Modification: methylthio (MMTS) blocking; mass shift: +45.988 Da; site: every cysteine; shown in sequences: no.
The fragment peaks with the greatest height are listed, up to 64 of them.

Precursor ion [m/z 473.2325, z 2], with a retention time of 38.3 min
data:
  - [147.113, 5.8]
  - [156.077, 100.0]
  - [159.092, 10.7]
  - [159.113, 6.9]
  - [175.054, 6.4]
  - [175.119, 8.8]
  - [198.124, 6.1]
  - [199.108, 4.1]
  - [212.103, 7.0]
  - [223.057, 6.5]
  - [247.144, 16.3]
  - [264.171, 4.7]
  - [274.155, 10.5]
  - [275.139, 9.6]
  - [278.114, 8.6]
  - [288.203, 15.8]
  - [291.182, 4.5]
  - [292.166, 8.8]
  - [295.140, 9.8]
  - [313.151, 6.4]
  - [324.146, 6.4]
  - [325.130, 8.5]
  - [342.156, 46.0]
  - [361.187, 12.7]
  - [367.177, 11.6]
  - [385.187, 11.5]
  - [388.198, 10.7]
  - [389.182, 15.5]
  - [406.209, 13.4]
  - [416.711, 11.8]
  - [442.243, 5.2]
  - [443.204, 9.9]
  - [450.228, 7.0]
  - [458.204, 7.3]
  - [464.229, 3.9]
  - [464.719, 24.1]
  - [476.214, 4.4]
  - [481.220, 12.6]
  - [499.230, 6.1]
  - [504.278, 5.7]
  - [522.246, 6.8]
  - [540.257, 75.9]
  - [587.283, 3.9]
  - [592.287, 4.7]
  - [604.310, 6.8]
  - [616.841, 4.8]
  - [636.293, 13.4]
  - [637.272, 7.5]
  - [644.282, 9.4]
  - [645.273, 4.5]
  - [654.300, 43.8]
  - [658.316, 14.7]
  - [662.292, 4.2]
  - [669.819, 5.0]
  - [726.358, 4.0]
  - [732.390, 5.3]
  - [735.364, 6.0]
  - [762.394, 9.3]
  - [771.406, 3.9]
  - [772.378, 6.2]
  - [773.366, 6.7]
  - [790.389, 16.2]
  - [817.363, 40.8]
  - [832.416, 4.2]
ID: KYNPTWH (firm, 99%)
Formula: C45H60N12O11
Matched intensity: 73%
Observed mass: 944.450 Da
Termini: one end was not made by the enzyme
Stretches of unproven order: none
Labelled peaks: 156.08 [y1 +H], 342.16 [y2 +W], 443.20 [y3 +T], 540.26 [y4 +P], 654.30 [y5 +N], 817.36 [y6 +Y], 292.17 [b2 +KY], 406.21 [b3 +N], 604.31 [b5 +PT], 790.39 [b6 +W], 324.15 [y2-18], 522.25 [y4-18], 636.29 [y5-18], 637.27 [y5-17], 274.16 [b2-18], 275.14 [b2-17], 388.20 [b3-18], 389.18 [b3-17], 587.28 [b5-17], 772.38 [b6-18], 773.37 [b6-17], 264.17 [a2], 762.39 [a6], 464.23 [p-18^2+], 464.72 [p-17^2+], 199.11 [internal PT], 212.10 [internal NP], 278.11 [internal YN], 295.14 [internal NPT-18], 313.15 [internal NPT], 367.18 [internal PTW-18], 385.19 [internal PTW], 476.21 [internal YNPT], 499.23 [internal NPTW], 159.09 [imm W]

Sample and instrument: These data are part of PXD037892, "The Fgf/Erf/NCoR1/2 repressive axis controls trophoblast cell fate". The specimen is from Mus musculus. Anti-FLAG M2 co-immunoprecipitation from nuclear extracts of Tbl1x-3xFlag trophoblast stem cells; on-bead trypsin/LysC digestion; nano RSLC coupled to Orbitrap Fusion Lumos or Q Exactive HF. The sample: strain: TSGFP trophoblast stem cell line; material: trophoblast stem cells; genotype: Tbl1x-3xFlag overexpression; treatment: PD0325901; dose: 3 µM; extract: anti-FLAG co-immunoprecipitation of nuclear extract, on-bead digest; method: Orbitrap Fusion Lumos. Proteins were cut into peptides with trypsin. Fragmentation = HCD.